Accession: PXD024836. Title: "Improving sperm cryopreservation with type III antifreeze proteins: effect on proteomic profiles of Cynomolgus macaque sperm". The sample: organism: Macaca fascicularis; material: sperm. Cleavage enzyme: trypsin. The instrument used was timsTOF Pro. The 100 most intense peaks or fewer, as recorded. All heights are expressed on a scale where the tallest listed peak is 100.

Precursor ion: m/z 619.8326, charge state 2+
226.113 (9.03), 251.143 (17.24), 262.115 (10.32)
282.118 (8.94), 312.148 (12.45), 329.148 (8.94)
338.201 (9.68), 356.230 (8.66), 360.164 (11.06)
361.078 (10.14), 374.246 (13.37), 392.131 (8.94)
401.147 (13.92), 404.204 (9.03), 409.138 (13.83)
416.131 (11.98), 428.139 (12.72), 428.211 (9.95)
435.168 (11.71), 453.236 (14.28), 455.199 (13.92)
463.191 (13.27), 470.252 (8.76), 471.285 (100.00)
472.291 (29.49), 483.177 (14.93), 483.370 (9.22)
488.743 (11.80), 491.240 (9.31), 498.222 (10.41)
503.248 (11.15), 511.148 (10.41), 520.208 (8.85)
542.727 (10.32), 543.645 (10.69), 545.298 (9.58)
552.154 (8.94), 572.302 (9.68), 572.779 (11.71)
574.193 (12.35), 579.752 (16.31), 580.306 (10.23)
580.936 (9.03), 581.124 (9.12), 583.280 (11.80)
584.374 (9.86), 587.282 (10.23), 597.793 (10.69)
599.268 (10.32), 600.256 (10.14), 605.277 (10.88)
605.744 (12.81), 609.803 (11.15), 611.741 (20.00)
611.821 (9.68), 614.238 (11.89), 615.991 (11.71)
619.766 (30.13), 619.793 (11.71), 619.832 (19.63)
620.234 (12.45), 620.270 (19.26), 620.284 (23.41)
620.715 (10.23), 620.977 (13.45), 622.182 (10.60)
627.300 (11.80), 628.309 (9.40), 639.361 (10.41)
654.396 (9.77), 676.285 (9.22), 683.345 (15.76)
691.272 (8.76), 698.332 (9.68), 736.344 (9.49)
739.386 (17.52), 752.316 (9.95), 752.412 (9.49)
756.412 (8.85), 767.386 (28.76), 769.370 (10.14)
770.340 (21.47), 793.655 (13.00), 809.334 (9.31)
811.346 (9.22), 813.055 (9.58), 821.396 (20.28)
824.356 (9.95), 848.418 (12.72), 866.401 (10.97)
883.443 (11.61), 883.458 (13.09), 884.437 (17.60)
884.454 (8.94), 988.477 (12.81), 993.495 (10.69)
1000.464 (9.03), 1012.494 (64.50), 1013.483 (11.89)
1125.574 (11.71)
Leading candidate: ILEDN(-nh3)SIPQVK (prob. 0.70)
Neutral mass: 1237.651 Da
Identified fragments: [(338.201, "b3-H2O"), (356.230, "y3-H2O"), (374.246, "y3"), (453.236, "b4-H2O"), (471.285, "y4"), (472.291, "y4 M+1"), (584.374, "y5"), (619.832, "p 2+"), (848.418, "b8-NH3"), (883.458, "y8"), (884.454, "y8 M+1"), (993.495, "b9"), (1012.494, "y9"), (1125.574, "y10")]